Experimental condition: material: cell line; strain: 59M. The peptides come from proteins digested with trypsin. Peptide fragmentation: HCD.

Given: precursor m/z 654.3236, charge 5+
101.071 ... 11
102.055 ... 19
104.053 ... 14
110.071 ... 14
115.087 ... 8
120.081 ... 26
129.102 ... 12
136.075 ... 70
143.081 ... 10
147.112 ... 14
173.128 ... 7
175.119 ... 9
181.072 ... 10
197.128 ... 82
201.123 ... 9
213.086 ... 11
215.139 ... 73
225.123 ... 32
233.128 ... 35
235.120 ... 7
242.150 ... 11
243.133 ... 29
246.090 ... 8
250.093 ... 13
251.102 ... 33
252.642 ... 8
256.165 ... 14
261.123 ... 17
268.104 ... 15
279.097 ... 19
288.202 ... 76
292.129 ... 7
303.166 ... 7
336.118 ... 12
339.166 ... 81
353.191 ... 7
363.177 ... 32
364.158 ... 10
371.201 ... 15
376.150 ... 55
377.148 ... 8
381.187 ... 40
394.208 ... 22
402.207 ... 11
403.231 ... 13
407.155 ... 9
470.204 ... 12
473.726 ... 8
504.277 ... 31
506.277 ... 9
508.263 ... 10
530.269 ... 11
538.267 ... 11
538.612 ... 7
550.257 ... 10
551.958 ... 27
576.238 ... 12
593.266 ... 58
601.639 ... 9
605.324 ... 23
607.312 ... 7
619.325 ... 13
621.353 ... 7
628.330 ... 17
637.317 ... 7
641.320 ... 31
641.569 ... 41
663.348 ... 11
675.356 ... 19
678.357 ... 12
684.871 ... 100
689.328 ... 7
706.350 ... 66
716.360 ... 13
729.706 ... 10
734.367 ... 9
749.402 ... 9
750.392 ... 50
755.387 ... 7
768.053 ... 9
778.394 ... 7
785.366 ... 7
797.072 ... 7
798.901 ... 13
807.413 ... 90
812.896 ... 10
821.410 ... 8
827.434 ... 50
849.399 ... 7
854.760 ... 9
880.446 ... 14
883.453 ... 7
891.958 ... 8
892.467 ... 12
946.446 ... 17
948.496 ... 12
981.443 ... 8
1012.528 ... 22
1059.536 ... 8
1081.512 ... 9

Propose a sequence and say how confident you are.
- (carb)-HSLPDLPYDYGALEPHINAQIMQLHHSK [0.99]

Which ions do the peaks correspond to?
mz,ion
101.071,immonium Q
102.055,immonium E
104.053,immonium M
110.071,immonium H
129.102,y1-18
136.075,immonium Y
147.112,y1
181.072,b1
242.150,GAL internal
250.093,b2-18
268.104,b2
292.129,YGA internal
336.118,DYG internal
353.191,a3
363.177,b3-18
364.158,EPH internal
371.201,y3
376.150,PYD internal
381.187,b3
402.207,b7^2+
407.155,DYGA internal
508.263,y4
551.958,y14^3+
593.266,b5
621.353,y5
675.356,y18^3+
678.357,a6
706.350,b6
729.706,y19^3+
749.402,y6
768.053,y20^3+
827.434,y14^2+
854.760,y22^3+
880.446,y7
883.453,y15-17^2+
891.958,y15^2+
892.467,y15^2+ iso1
948.496,y16^2+
1012.528,y18^2+

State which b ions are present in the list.
b1, b2, b3, b5, b6 and b7.

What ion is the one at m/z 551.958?
m/z 551.958 is assigned as y14^3+, that is, the last 14 residues (PHINAQIMQLHHSK), charge 3+.

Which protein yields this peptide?
Superoxide dismutase [Mn], mitochondrial (SOD2, P04179), residues 26 to 53.

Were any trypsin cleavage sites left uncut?
No.